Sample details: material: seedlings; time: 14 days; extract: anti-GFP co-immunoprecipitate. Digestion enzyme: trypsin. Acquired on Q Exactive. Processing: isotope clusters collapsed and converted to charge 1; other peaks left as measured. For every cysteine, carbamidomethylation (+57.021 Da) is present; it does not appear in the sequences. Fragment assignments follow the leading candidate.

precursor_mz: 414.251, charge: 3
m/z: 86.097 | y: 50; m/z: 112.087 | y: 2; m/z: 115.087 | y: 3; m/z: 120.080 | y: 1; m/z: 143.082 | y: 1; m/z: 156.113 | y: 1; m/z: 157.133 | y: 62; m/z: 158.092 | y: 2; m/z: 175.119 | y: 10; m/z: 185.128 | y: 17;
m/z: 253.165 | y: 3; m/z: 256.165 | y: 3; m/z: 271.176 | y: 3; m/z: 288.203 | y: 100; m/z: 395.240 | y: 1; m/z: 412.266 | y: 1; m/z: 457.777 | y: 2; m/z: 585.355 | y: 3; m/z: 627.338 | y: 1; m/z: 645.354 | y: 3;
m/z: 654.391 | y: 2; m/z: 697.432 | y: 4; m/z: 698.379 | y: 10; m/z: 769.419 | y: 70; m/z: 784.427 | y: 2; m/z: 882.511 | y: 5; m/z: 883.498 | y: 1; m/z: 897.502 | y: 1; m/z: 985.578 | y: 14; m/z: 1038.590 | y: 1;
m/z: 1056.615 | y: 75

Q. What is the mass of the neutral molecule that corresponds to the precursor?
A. The value is 1239.731 Da, the product of (m/z − 1.00728) and 3.

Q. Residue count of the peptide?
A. 11 residues in total.

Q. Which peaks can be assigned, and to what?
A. 175.12 (y1+); 288.20 (y2+); 645.35 (y5+); 457.78 (y7++); 985.58 (y8+); 1056.62 (y9+); 585.36 (y10++); 185.13 (b2+); 256.17 (b3+); 158.09 (y1-NH3+); 271.18 (y2-NH3+); 784.43 (y6-NH3+); 157.13 (a2+); 115.09 (int AA-CO); 143.08 (int AA); 412.27 (int AALR); 86.10 (imm(L/I)); 112.09 (imm(R-NH3))

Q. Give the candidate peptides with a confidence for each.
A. ALAALRLEDLR
Probability: 0.99
Competing matches: none

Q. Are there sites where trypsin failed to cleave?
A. 1 in total, after R6.

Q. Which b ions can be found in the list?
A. b2 and b3.